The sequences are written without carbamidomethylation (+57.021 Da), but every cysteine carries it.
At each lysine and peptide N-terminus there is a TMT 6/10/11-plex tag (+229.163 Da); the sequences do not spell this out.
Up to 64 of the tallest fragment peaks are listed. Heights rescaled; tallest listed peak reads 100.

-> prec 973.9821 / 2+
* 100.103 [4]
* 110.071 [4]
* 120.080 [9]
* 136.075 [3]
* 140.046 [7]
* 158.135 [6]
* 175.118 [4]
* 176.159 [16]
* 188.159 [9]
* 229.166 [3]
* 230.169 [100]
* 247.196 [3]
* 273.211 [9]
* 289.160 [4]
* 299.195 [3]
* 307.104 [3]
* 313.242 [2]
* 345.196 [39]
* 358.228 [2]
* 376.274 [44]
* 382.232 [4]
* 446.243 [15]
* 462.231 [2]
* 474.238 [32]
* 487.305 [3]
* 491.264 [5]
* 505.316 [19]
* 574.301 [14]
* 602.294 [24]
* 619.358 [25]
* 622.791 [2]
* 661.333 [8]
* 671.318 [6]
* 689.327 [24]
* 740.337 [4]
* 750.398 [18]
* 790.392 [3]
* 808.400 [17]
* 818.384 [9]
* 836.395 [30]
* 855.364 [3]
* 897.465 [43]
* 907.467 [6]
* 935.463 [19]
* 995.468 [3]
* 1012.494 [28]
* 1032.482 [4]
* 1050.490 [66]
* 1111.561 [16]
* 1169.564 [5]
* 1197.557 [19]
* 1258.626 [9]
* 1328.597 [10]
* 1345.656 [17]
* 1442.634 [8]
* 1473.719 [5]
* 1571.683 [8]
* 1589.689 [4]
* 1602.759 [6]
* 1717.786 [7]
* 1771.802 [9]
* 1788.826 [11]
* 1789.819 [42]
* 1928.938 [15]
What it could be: {"DEQSFVDFMNEK": "secure"}
Mods: only the fixed ones
Calculated monoisotopic mass: 1945.9497 Da
Precursor error: -0.0 ppm
Intensity explained: 79%
Cleavages seen: 11 of 11
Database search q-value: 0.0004
Source protein: protein disulfide-isomerase (NEMVEDRAFT_v1g239368, A7RMG9)
Position in protein: 236-247
Residues whose order the peaks leave open: none
Peak identities:
ion	m/z
y1	376.274
y2	505.316
y3	619.358
y4	750.398
y5	897.465
y6	1012.494
y7	1111.561
y8	1258.626
y9	1345.656
y10	1473.719
y11	1602.759
b1	345.196
b2	474.238
b3	602.294
b4	689.327
b5	836.395
b6	935.463
b7	1050.490
b8	1197.557
b9	1328.597
b10	1442.634
b11	1571.683
y2-H2O	487.305
y6-NH3	995.468
b4-H2O	671.318
b5-H2O	818.384
b7-H2O	1032.482
a2	446.243
a3	574.301
a4	661.333
a5	808.400
a6	907.467
a8	1169.564
internal QSFV	462.231
imm. F	120.080
intact tag	230.169

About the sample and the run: The sample material stems from Nematostella vectensis. Experimental condition: material: decellularized mesoglea (extracellular matrix). Digestion of the proteins employed trypsin. Spectra were acquired on Q Exactive.